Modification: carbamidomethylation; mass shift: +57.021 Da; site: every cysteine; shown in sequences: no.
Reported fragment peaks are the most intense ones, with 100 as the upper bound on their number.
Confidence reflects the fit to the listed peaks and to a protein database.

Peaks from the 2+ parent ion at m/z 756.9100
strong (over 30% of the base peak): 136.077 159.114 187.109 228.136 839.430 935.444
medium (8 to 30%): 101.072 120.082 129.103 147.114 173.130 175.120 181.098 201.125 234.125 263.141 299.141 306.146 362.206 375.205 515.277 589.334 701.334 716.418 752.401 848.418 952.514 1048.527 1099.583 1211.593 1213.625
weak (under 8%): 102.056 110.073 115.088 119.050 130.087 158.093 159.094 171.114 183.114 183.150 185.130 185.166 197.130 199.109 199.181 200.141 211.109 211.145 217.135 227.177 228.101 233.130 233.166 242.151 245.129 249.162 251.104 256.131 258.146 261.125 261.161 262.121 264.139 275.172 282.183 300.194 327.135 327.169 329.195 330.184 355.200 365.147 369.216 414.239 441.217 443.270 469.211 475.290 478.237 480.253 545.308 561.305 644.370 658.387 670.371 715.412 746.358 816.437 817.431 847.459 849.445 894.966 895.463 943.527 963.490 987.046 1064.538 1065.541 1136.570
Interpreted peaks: imm(Q) = 101.072, imm(F) = 120.082, y1-18 = 129.103, y1-17 = 130.087, imm(Y) = 136.077, y1 = 147.114, a2 = 159.114, int. IS-28 = 173.130, int. IS-18 = 183.114, b2 = 187.109, int. LN-28 = 200.141, int. IS = 201.125, int. LN = 228.136, int. FI-28 = 233.166, int. NF-28 = 234.125, int. SY = 251.104, y2-17 = 258.146, int. FI = 261.161, int. NF = 262.121, y2 = 275.172, b3-18 = 282.183, b3 = 300.194, y3 = 362.206, int. SYN = 365.147, int. LNF = 375.205, b4 = 414.239, y4 = 475.290, b5 = 561.305, y5 = 589.334, y6 = 752.401, y7 = 839.430, y8 = 952.514, y9 = 1099.583, y10 = 1213.625
Leading candidate: SVLNFISYNLSQK (confident)
Elemental formula: C69H109N17O21
Monoisotopic mass: 1511.7984 Da
Error: +4.7 ppm
Explained intensity: 54%
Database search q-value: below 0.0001
Taxon: Candida albicans
Measured neutral mass: 1511.805 Da
Residues whose order the peaks leave open: S1-V2

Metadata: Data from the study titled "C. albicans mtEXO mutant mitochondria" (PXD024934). The sample under study is from Candida albicans. Experimental condition: material: isolated mitochondria; extract: FASP trypsin digest. Digest: trypsin. Tandem mass spectra were obtained on LTQ Orbitrap Elite by means of HCD fragmentation.